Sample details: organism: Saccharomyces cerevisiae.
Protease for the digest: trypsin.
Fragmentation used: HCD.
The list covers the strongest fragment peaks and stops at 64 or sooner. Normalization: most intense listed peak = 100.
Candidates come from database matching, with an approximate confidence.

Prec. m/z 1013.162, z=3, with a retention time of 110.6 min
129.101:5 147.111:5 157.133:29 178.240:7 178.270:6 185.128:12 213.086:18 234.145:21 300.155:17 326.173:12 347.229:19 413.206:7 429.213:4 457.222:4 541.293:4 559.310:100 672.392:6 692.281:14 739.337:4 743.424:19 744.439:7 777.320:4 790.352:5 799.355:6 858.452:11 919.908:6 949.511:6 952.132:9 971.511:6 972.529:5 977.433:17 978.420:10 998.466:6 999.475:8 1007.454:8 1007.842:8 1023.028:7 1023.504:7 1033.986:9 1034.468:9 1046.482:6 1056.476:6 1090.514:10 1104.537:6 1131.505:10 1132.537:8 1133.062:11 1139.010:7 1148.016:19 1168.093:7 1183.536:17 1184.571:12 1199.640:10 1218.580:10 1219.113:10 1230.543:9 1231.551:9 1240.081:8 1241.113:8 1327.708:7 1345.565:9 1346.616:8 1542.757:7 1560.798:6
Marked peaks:
mz,ion
147.11,y1+ +K
234.15,y2+ +S
347.23,y3+ +I
559.31,y5+ +PD
672.39,y6+ +I
743.42,y7+ +A
858.45,y8+ +D
1199.64,y11+ +DLL
1327.71,y12+ +Q
1168.09,y21++
1218.58,y22++ +T
185.13,b2+ +AI
300.16,b3+ +D
1131.51,b11+
692.28,b13++ +VD[Cation:Ca]
799.36,b15++ +LT
919.91,b17++ +IQ
977.43,b18++ +D
1033.99,b19++ +L
1090.51,b20++ +L
1148.02,b21++ +D
1183.54,b22++ +A
1240.08,b23++ +I
129.10,y1-H2O+
541.29,y5-H2O+
790.35,b15-H2O++
1139.01,b21-H2O++
1231.55,b23-NH3++
157.13,a2+
213.09,internal-PD
326.17,internal-IPD
457.22,internal-GYHV
Proposed sequence: AIDSSQTAGYHVDLTIQDLLDAIPDISK, carrying a calcium ion in place of two protons (+37.947 Da) at an undetermined site [0.90]
Precursor neutral mass: 3036.464 Da